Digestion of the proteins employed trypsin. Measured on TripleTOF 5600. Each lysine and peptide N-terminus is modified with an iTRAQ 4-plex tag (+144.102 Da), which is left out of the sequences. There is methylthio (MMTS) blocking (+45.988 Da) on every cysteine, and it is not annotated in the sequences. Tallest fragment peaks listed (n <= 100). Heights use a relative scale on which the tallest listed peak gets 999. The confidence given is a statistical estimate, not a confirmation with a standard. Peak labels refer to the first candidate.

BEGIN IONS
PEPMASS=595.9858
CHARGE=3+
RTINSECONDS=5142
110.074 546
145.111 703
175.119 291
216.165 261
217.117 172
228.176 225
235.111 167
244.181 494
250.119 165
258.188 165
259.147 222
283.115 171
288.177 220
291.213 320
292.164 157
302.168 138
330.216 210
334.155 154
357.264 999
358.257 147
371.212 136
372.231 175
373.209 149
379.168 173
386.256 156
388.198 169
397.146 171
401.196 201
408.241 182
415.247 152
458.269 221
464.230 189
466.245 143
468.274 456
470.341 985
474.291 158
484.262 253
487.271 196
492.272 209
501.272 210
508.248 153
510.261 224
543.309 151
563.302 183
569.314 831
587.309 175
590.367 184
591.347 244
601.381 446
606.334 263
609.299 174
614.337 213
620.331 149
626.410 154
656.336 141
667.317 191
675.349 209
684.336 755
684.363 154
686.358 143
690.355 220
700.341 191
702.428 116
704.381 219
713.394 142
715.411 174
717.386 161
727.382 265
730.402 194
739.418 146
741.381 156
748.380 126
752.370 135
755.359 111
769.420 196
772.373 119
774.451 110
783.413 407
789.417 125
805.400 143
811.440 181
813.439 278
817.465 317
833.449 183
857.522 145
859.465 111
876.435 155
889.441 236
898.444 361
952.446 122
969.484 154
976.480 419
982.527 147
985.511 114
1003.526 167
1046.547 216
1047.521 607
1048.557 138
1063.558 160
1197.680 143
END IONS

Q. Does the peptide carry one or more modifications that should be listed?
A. None to report.

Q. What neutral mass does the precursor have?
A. The calculation (m/z − 1.00728) × 3 returns 1784.936 Da.

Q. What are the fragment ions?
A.
- 110.07: immonium H
- 145.11: cleaved tag
- 175.12: y1
- 244.18: b1
- 357.26: b2
- 397.15: internal-DGSH
- 408.24: y3-NH3
- 470.34: b3
- 569.31: y5
- 601.38: b4
- 667.32: y6-NH3
- 684.34: y6
- 702.43: b5
- 783.41: y7
- 817.47: b6
- 898.44: y8
- 952.45: y9-NH3
- 969.48: y9
- 985.51: b8-H2O
- 1003.53: b8

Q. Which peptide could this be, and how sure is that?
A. VIIMTDADVDGSHIR - 99%

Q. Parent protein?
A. DNA gyrase subunit B (gyrB, A0A2W1KF35), residues 492 to 506; it is shared, with other genes numbering 2.

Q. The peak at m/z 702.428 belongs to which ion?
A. The signal at m/z 702.428 corresponds to b5, namely the first 5 residues (VIIMT), charge 1+.

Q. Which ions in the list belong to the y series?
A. y1, y5, y6, y7, y8 and y9.

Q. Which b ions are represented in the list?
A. b1, b2, b3, b4, b5, b6 and b8.